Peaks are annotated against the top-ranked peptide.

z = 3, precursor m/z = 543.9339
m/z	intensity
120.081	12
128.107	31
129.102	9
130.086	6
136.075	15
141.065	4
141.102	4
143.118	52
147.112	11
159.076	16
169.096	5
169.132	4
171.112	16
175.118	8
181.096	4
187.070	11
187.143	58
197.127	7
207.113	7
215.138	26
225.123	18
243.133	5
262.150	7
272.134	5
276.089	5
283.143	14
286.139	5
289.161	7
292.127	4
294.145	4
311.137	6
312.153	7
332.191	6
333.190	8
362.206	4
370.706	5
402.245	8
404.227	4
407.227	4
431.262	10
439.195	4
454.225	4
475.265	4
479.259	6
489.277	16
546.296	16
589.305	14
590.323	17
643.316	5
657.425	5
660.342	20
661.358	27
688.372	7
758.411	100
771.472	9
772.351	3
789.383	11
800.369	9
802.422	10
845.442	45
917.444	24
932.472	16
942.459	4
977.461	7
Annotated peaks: y1+ = 175.118, y2+ = 289.161, y3+ = 402.245, y4+ = 489.277, y5+ = 546.296, y6+ = 660.342, y7+ = 789.383, y9+ = 977.461, b2+ = 215.138, b3+ = 362.206, y2-NH3+ = 272.134, y6-NH3+ = 643.316, y7-NH3+ = 772.351, b2-H2O+ = 197.127, a2+ = 187.143, int. FYQ = 439.195, immonium F = 120.081, immonium Y = 136.075
Ranked matches:
  TIFYQSTENGSINR, 99%
Share of listed intensity explained: 28%
Cleavages seen: 10 of 13
Observed mass: 1628.780 Da

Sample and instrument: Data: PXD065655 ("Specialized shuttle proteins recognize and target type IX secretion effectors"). The specimen is from Flavobacterium johnsoniae. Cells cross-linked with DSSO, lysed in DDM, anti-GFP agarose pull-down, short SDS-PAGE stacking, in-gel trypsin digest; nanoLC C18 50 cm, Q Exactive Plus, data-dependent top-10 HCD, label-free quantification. The sample: strain: CJ1827 (streptomycin-resistant derivative of ATCC 17061); material: cell lysate; medium: Casitone Yeast Extract (CYE); extract: anti-GFP co-immunoprecipitation after DSSO cross-linking. The peptides come from proteins digested with trypsin. The instrument in this experiment was Q Exactive Plus. Fragment peaks have been charge-reduced to 1+ wherever their charge could be determined.